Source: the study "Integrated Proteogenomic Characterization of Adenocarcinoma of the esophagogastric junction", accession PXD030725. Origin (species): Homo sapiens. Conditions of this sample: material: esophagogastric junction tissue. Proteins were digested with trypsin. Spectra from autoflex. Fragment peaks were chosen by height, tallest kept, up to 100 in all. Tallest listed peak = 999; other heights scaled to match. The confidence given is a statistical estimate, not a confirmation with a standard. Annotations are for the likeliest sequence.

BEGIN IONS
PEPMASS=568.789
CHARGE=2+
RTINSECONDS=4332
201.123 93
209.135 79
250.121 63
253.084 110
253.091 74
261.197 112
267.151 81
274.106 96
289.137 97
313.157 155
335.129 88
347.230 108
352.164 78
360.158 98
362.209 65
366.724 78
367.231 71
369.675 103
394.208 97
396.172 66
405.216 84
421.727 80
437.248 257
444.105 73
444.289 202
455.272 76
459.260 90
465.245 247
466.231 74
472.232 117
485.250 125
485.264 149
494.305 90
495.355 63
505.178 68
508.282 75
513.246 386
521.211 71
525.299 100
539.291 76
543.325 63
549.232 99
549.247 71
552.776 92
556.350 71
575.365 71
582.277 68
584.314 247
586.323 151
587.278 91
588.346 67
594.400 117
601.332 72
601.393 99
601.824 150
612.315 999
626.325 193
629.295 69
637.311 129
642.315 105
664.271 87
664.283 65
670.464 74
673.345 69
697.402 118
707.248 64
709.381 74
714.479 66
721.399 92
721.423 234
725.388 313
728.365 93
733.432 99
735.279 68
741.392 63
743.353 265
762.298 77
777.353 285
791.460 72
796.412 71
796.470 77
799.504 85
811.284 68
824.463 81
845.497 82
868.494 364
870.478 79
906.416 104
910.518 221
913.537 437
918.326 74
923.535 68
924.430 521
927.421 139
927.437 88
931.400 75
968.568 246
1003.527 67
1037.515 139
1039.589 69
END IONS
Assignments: 549.247 = y4, 664.271 = y5 +D, 777.353 = y6 +L, 924.430 = y7 +F, 1037.515 = y8 +L, 588.346 = b5, 725.388 = b6 +H, 824.463 = b7 +V, 906.416 = y7-H2O, 697.402 = a6, 796.470 = a7
ID: VLFLDHVMY [90%]
Modifications: none
Calculated mass: 1135.5736 Da
Matched intensity: 15%
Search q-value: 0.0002
Measured neutral mass: 1135.563 Da
Termini: one end was not made by the enzyme
Stretches of unproven order: M8-Y9